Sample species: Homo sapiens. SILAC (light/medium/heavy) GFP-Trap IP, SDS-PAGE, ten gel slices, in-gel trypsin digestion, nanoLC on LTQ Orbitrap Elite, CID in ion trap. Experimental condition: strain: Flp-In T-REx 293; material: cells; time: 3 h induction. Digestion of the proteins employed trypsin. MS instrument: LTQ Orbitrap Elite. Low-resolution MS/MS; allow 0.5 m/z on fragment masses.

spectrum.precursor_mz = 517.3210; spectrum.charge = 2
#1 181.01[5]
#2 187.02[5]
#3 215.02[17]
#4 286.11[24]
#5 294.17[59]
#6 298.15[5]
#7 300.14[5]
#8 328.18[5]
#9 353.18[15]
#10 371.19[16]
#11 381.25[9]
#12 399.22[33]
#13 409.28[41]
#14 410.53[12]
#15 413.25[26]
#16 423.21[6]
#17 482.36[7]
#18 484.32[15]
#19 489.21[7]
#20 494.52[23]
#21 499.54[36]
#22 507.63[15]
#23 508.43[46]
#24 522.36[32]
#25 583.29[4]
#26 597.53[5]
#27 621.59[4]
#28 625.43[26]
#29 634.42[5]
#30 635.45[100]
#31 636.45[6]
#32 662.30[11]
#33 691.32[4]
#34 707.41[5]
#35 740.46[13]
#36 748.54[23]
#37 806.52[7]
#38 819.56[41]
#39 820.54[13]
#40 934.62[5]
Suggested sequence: VDALLLDLR[Label:13C(6)] (0.99)
Modifications: a heavy SILAC label on R9 | Formula: C40[13C]6H82N12O14 | Explained intensity: 71% | Cleavages seen: 7 of 8 | Protein match: Mediator of RNA polymerase II transcription subunit 6 (MED6, O75586) | Species: Homo sapiens | Order not fixed by the main ion series: L8-R9
Ions assigned:
y5: 635.45
y2: 294.17
prec-H2O++: 508.43
y7: 819.56
y3: 409.28
b4: 399.22
y4: 522.36
b6: 625.43
b3: 286.11
y6: 748.54
b2: 215.02
a5: 484.32
b7: 740.46
y7 M+1: 820.54
y7++: 410.53
b4-H2O: 381.25
y5 M+1: 636.45
y8: 934.62
a2: 187.02